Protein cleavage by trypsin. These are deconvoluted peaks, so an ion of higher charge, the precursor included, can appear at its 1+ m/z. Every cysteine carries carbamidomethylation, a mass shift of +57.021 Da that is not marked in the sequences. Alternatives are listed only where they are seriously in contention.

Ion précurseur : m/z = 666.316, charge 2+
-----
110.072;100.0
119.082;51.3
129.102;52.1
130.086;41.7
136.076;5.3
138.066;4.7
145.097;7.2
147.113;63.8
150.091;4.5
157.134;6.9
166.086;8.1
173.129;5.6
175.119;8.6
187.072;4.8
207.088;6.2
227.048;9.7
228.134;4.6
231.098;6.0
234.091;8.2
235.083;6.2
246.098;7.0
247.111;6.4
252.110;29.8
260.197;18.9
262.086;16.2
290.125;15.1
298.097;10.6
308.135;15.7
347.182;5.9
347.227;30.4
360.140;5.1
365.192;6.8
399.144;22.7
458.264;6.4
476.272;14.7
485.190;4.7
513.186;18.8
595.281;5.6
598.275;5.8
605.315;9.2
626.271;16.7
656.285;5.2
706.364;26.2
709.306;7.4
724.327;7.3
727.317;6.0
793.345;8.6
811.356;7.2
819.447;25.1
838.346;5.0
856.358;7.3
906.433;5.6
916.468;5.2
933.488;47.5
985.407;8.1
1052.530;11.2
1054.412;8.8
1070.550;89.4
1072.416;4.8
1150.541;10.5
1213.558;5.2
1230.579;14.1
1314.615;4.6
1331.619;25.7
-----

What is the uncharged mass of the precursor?
1330.617 Da. Working: subtract the proton mass 1.00728 from the m/z, then multiply by 2.

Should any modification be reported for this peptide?
None.

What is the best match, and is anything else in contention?
TCHNLTEESLK [confident, 99%]

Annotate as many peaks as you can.
- immonium H, 110.072
- y1-H2O, 129.102
- y1-NH3, 130.086
- y1, 147.113
- int NL, 228.134
- int TE, 231.098
- a2, 234.091
- int HN, 252.110
- y2, 260.197
- b2, 262.086
- int CH, 298.097
- y3, 347.227
- int TEE, 360.140
- int HNL, 365.192
- b3, 399.144
- y4-H2O, 458.264
- y4, 476.272
- a4, 485.190
- b4, 513.186
- a5, 598.275
- y5, 605.315
- b5, 626.271
- y6, 706.364
- b6-H2O, 709.306
- b6, 727.317
- y7, 819.447
- b7-H2O, 838.346
- b7, 856.358
- y8-NH3, 916.468
- y8, 933.488
- b8, 985.407
- y9-H2O, 1052.530
- y9, 1070.550
- y10-NH3, 1213.558
- y10, 1230.579
- prec, 1331.619

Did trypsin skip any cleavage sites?
Count: 0.

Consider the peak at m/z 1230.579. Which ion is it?
At m/z 1230.579 the ion is y10, which denotes the last 10 residues (CHNLTEESLK), charge 1+.

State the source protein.
RNA-binding protein spenito (LOC118265962, A0A2H1VB60, Spodoptera frugiperda), residues 725 to 735; number of other genes with the same peptide: 1.